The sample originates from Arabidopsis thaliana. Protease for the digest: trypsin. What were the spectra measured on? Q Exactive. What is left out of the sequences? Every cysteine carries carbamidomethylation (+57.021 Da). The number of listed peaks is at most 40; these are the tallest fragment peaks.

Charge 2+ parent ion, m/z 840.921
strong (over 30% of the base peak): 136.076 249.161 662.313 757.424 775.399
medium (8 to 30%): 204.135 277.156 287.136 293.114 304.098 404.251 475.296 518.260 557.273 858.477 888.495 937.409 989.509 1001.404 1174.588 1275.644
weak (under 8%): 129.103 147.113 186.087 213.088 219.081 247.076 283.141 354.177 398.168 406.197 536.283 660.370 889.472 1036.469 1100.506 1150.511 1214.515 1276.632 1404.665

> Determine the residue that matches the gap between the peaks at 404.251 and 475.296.
Measured gap 71.045 versus residue mass 71.037: a match to alanine (A).

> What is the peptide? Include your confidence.
LYETGQMTPGQASLGK
Confidence: very high
Could also be: none close

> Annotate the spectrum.
| m/z | ion |
|---|---|
| 129.103 | y1-H2O |
| 136.076 | imm Y |
| 147.113 | y1 |
| 186.087 | internal GQ |
| 204.135 | y2 |
| 249.161 | a2 |
| 277.156 | b2 |
| 283.141 | internal PGQ |
| 287.136 | internal TGQ |
| 293.114 | internal YE |
| 354.177 | internal PGQA |
| 404.251 | y4 |
| 406.197 | b3 |
| 475.296 | y5 |
| 660.370 | y7 |
| 757.424 | y8 |
| 858.477 | y9 |
| 989.509 | y10 |
| 1174.588 | y12 |
| 1275.644 | y13 |
| 1404.665 | y14 |